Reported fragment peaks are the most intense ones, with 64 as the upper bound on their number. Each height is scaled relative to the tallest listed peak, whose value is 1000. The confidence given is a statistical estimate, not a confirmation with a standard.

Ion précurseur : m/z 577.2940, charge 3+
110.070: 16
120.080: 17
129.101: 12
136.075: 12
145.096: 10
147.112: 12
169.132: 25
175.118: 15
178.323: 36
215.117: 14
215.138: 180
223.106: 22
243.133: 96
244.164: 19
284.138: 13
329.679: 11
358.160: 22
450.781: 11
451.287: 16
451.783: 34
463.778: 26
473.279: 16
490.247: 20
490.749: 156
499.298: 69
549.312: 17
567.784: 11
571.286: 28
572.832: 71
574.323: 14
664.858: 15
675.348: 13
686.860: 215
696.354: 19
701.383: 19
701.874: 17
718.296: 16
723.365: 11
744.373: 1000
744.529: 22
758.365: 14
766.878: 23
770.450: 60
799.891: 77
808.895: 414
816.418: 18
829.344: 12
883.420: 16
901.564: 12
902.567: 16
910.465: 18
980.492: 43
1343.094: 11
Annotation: 175.12 [y(1)+ +R], 473.28 [y(5)+], 574.32 [y(6)+ +T], 770.45 [y(8)+ +PV], 463.78 [y(9)++ +R], 499.30 [y(10)++ +A], 572.83 [y(11)++ +F], 686.86 [y(12)++ +C(+125.05)], 744.37 [y(13)++ +D], 808.90 [y(14)++ +E], 243.13 [b(2)+ +LE], 358.16 [b(3)+ +D], 799.89 [y(14)-H2O++], 215.14 [a(2)+], 571.29 [precursor-H2O+++], 120.08 [Imm-F]
Leading candidate: LEDC(+125.05)FARPVTGVAAR, confident, 99%
Residues whose order the peaks leave open: P8-V9, G11-A14

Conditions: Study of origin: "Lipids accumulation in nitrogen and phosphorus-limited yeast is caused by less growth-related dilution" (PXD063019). Species listed for the study: Yarrowia lipolytica and Rhodotorula toruloides. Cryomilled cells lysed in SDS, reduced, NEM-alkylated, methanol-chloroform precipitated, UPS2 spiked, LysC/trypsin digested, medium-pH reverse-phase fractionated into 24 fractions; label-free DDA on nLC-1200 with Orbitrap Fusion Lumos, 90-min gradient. Sample conditions: strain: IFO0880; material: cells; method: label-free data-dependent acquisition, Orbitrap Fusion Lumos. Protease used: trypsin. Which fragmentation method? HCD.